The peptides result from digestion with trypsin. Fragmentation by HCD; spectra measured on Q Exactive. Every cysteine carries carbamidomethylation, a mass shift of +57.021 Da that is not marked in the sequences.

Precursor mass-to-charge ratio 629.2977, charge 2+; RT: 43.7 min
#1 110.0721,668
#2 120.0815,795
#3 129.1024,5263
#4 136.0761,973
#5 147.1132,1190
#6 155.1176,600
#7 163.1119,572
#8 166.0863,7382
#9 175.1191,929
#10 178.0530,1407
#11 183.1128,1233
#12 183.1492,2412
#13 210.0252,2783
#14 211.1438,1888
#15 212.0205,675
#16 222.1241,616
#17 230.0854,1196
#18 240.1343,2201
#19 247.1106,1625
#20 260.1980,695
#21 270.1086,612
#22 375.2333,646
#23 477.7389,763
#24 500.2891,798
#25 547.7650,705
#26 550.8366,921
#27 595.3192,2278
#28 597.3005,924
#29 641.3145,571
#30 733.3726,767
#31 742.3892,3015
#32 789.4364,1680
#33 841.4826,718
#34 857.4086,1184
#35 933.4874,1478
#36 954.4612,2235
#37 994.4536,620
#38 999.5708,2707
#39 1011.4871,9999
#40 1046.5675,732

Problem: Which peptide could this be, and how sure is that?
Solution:
1. VM(ox)GPDFGYVTR | confident

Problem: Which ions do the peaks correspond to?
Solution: 120.0815: F immonium | 136.0761: Y immonium | 175.1191: y(1) | 183.1128: b(2)-CH4SO | 240.1343: b(3)-CH4SO | 247.1106: b(2) | 270.1086: internal GPD | 375.2333: y(3) | 477.7389: y(8) 2+ | 595.3192: y(5) | 597.3005: parent-CH4SO 2+ | 742.3892: y(6) | 857.4086: y(7) | 954.4612: y(8) | 994.4536: y(9)-NH3 | 1011.4871: y(9)